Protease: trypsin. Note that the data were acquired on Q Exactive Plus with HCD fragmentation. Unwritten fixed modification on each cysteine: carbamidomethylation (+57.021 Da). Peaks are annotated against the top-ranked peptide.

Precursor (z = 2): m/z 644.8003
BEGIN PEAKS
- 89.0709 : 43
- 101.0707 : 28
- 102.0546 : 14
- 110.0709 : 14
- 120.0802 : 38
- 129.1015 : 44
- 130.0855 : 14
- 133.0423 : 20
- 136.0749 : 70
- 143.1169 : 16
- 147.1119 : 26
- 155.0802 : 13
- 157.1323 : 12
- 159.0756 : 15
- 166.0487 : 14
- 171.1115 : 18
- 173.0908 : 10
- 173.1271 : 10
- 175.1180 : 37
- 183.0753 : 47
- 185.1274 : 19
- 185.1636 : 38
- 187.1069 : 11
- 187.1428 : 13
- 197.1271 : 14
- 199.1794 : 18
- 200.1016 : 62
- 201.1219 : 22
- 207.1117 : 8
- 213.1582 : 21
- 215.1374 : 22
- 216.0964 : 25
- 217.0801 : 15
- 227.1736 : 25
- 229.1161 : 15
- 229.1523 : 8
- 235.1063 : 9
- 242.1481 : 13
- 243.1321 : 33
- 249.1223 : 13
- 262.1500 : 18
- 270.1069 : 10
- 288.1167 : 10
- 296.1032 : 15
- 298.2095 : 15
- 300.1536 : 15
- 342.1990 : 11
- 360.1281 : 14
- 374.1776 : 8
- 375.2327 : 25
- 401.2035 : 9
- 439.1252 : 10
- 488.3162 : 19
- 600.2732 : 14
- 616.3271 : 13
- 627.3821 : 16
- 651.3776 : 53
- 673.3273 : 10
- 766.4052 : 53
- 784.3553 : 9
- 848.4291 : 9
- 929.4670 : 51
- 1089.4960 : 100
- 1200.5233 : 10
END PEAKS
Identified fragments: 175.1180 (y_1+ +R), 262.1500 (y_2+ +S), 375.2327 (y_3+ +L), 488.3162 (y_4+ +I), 651.3776 (y_5+ +Y), 766.4052 (y_6+ +D), 929.4670 (y_7+ +Y), 1089.4960 (y_8+ +C), 200.1016 (b_2+ +AQ), 360.1281 (b_3+ +C), 1200.5233 (y_9-NH3+), 600.2732 (y_9-H2O++), 183.0753 (b_2-NH3+), 173.1271 (int(LS-CO)), 199.1794 (int(IL-CO)), 201.1219 (int(LS)), 227.1736 (int(IL)), 439.1252 (int(CYD)), 101.0707 (Q immonium), 133.0423 (C(cam) immonium), 136.0749 (Y immonium)
Proposed sequence: AQCYDYILSR (high)
Modifications: only the fixed ones
Molecular formula: C56H85N15O18S
Theoretical neutral mass: 1287.5918 Da
Precursor mass error: -4.4 ppm
Matched intensity: 50%
Bonds covered: 8 of 9
Measured neutral mass: 1287.586 Da
Residues whose order the peaks leave open: A1-Q2